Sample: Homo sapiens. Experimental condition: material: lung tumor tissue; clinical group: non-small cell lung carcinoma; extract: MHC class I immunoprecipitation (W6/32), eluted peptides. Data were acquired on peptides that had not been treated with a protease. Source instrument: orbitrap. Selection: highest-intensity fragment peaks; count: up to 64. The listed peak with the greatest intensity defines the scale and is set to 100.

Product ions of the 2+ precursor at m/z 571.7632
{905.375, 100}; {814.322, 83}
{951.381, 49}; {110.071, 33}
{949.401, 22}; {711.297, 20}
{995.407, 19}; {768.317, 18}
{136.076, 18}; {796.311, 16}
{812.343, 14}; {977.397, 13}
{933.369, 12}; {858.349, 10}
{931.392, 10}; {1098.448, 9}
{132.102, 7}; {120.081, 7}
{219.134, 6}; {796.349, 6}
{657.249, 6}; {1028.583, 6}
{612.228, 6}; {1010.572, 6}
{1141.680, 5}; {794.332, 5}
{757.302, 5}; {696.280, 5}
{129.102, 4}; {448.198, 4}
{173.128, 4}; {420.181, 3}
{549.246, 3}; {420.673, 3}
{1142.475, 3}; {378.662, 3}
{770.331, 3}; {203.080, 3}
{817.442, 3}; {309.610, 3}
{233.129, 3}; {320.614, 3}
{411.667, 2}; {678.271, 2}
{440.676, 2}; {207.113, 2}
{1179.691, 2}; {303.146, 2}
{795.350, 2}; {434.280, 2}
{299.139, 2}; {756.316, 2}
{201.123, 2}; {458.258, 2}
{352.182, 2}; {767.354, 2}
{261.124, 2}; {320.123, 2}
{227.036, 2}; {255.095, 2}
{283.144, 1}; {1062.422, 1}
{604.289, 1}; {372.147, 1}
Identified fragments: 110.071 [immonium H] | 136.076 [immonium Y] | 132.102 [y1] | 120.081 [immonium F] | 219.134 [y2] | 696.280 [b5] | 448.198 [b3] | 549.246 [b4] | 678.271 [b5-H2O] | 795.350 [b6] | 201.123 [y2-H2O] | 767.354 [a6] | 283.144 [a2]
Proposed peptides:
#1 YFHTM(ox)VESL: 99%
PTMs: oxidation on M5; Elemental formula: C52H75N11O16S; Theoretical neutral mass: 1141.5114 Da; Precursor error: +0.4 ppm; From protein: Lysosomal phospholipase A and acyltransferase (PLA2G15, Q8NCC3); Residues: 137-145; Taxon: Homo sapiens; Order not shown by the fragments: Y1-H3